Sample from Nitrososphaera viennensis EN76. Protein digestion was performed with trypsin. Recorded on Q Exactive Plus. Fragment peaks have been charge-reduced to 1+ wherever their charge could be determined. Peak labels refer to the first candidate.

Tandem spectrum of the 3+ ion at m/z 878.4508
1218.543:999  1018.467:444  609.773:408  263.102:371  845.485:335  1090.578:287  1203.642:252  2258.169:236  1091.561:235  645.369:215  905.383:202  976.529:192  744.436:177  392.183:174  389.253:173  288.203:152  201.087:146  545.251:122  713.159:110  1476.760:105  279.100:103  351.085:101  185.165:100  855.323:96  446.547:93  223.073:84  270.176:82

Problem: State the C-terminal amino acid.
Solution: The residue is arginine (R).

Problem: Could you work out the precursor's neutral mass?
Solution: Evaluating 3 × (m/z − 1.00728) gives 2632.331 Da.

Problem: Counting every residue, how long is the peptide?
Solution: Peptide length = 23 residues.

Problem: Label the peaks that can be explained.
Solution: y2 at 288.20; y3 at 389.25; y5 at 645.37; y6 at 744.44; y7 at 845.49; y8 at 976.53; y9 at 1090.58; y10 at 1203.64; b8 at 905.38; b9 at 1018.47; b10++ at 545.25; b11 at 1218.54; b11++ at 609.77; internal AE at 201.09

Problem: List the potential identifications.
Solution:
1. RVSEC[+57.0215]ASDIAEIVLNMTVQQTIR, secure, 99%

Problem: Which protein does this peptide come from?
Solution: Phosphate-specific transport system accessory protein PhoU (phoU3, A0A060HLI1), residues 333 to 355.

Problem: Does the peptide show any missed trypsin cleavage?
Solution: The missed-cleavage count is 1, with no cut after R1.

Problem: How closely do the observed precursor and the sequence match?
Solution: The calculated value is m/z 878.4510, and the resulting error is -0.3 ppm.